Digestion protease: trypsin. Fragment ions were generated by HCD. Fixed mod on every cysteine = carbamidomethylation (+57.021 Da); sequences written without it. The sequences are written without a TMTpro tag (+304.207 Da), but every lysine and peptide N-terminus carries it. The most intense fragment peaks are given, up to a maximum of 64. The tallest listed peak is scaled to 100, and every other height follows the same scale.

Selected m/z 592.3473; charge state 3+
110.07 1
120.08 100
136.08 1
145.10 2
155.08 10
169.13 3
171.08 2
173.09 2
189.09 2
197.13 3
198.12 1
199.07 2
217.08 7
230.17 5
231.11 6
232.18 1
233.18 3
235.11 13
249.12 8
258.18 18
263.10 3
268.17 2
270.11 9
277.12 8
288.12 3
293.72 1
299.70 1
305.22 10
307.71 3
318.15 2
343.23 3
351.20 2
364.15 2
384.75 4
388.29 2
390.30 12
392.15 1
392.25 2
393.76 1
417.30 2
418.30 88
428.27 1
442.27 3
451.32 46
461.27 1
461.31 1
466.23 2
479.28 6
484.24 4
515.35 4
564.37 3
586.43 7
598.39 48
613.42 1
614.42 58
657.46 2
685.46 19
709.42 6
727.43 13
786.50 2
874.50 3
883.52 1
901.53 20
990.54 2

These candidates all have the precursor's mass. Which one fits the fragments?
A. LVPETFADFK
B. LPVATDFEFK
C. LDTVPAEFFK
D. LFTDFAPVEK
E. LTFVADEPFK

The answer is B, LPVATDFEFK.

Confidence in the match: very strong
Peak assignments: 120.08 imm F, 145.10 internal AT-CO, 155.08 internal AT-H2O, 169.13 internal PV-CO, 173.09 internal AT, 189.09 internal TD-CO, 197.13 internal PV, 199.07 internal TD-H2O, 217.08 internal TD, 235.11 internal DF-CO, 249.12 internal FE-CO, 263.10 internal DF, 268.17 internal PVA, 270.11 internal ATD-H2O, 277.12 internal FE, 288.12 internal ATD, 299.70 y2++, 305.22 whole tag, 364.15 internal TDF, 390.30 a1, 392.15 internal DFE, 418.30 b1, 451.32 y1, 484.24 internal PVATD, 515.35 b2, 586.43 a3, 598.39 y2, 614.42 b3, 657.46 a4, 685.46 b4, 709.42 y3-H2O, 727.43 y3, 786.50 b5, 874.50 y4, 883.52 b6-H2O, 901.53 b6